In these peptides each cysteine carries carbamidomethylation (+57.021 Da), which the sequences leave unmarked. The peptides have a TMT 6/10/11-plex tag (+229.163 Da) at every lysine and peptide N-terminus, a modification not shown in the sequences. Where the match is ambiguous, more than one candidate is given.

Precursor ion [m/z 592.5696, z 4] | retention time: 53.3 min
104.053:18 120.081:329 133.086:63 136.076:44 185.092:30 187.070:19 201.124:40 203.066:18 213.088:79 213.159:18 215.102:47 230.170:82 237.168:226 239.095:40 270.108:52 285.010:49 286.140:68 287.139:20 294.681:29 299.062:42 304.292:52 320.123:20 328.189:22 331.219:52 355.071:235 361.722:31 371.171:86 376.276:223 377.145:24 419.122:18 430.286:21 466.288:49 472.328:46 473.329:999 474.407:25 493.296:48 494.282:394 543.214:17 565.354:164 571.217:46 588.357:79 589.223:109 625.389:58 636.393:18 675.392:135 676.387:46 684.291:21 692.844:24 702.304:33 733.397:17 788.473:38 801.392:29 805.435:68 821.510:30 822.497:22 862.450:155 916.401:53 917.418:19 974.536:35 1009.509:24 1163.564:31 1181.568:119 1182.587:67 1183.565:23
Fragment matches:
y(1) 376.276
y(2) 473.329
y(2)^2+ 237.168
y(3) 588.357
y(3)^2+ 294.681
y(4) 675.392
y(5) 788.473
y(7) 974.536
b(1) 331.219
b(2) 494.282
b(5) 805.435
b(6) 862.450
b(9) 1181.568
b(9)-18 1163.564
a(2) 466.288
a(3) 565.354
PD-28 internal 185.092
DA internal 187.070
LS internal 201.124
SD internal 203.066
PD internal 213.088
IV internal 213.159
VD internal 215.102
PDG internal 270.108
GDI internal 286.140
DGF internal 320.123
DIV internal 328.189
DGFG internal 377.145
PDGFGD internal 589.223
immonium F 120.081
immonium Y 136.076
tag ion 230.170
Candidate peptides:
- TYVPDGFGDIVDALSDPK, confident
Chemical formula: C102[13C]8H169N21[15N]2O34
Calculated mass: 2366.2411 Da
Precursor mass error: +3.4 ppm
Matched intensity: 74%
Bonds covered: 11 of 17
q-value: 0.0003
Precursor neutral mass: 2366.249 Da

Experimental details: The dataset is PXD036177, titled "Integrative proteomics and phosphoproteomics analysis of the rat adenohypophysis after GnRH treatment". organism=Rattus norvegicus. The peptides result from digestion with trypsin. Setup: Q Exactive HF, HCD.